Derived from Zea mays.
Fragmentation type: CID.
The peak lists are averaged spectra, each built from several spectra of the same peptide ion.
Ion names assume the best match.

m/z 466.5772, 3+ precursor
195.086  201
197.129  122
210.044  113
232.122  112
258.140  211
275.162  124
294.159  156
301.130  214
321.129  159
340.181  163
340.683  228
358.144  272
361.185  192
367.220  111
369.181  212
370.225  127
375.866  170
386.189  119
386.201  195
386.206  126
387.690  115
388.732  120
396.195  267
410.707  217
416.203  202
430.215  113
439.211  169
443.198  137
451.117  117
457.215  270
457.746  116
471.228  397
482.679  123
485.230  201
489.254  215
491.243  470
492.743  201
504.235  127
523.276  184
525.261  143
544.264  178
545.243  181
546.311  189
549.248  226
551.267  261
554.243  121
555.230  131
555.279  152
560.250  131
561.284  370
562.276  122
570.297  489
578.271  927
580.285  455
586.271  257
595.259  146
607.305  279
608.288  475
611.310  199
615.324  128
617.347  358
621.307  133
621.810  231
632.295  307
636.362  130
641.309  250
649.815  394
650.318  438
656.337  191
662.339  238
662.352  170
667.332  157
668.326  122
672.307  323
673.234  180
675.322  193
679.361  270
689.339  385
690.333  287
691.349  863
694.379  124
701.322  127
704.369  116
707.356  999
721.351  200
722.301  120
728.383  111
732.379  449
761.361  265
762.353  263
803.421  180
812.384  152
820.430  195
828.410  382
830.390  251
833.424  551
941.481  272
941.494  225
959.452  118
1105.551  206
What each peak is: 275.16 [y2 +QK], 491.24 [y4 +SE], 578.27 [y5 +S], 691.35 [y6 +I], 828.41 [y7 +H], 941.49 [y8 +L], 621.31 [y10 2+ +HY], 649.82 [y11 2+ +G], 294.16 [b3 +VGH], 457.22 [b4 +Y], 570.30 [b5 +L], 707.36 [b6 +H], 820.43 [b7 +I], 562.28 [b10 2+ +SSE], 258.14 [y2-NH3], 386.21 [y3-H2O], 560.25 [y5-H2O], 544.26 [y9-NH3 2+], 641.31 [y11-NH3 2+], 439.21 [b4-H2O], 689.34 [b6-H2O], 1105.55 [b10-H2O], 679.36 [a6], 358.14 [int. GHY], 471.23 [int. GHYL], 551.27 [int. HYLH], 650.32 [y11 2+ iso1], 690.33 [b6-H2O iso1]
First choice: VGHYLHISSEQK
Estimated probability: 99%
Elemental formula: C62H96N18O19; Calculated monoisotopic mass: 1396.7099 Da; Residues the ladder does not order: S9-E10, Q11-K12